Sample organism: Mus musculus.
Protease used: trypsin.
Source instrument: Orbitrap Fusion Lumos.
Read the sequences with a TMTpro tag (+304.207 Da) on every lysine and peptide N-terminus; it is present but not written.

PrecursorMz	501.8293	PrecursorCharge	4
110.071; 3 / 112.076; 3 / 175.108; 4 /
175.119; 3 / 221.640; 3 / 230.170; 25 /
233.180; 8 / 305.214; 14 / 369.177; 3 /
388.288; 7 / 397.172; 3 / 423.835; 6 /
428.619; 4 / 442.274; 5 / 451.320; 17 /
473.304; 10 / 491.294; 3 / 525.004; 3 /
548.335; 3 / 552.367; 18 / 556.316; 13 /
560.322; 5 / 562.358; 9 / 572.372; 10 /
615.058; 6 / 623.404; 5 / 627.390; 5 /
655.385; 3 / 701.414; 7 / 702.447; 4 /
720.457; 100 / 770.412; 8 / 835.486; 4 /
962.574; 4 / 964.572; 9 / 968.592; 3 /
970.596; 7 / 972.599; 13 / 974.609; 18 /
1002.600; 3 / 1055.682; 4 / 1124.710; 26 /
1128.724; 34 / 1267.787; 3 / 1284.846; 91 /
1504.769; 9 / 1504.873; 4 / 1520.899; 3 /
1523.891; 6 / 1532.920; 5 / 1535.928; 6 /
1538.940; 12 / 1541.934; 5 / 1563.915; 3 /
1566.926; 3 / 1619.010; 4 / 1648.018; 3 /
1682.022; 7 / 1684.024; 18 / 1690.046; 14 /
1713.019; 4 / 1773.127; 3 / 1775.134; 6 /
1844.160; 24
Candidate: KKDPATK [confident]
Mods: only the fixed ones | Mass error: -0.2 ppm | Cleavages seen: 6 of 6 | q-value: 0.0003 | Protein match: Carboxypeptidase N catalytic chain (Cpn1, Q9JJN5) | Location: 445-451 | Organism: Mus musculus | Measured neutral mass: 2003.288 Da
Ions assigned:
  305.21 whole tag
  451.32 y1
  552.37 y2
  623.40 y3
  702.45 y4-H2O
  720.46 y4
  835.49 y5
  1267.79 y6
  1284.85 b3